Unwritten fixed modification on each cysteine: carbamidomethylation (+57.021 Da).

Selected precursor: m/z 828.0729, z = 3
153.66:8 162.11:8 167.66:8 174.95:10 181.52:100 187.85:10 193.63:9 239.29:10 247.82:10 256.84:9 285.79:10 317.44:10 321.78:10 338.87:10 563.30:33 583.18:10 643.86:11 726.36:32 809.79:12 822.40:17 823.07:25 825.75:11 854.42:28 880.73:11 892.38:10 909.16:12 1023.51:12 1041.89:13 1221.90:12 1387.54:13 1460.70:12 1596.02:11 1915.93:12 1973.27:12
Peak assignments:
- 563.30: y5
- 726.36: y6
- 822.40: precursor-17^3+
- 854.42: y7
- 1460.70: b14
Peptide call: LKVAFLDNADSDNGPAQYSVMAR, probability 0.60

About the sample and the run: The sample is from Chlamydomonas reinhardtii. Proteolysis: trypsin. Acquisition instrument: Orbitrap Eclipse.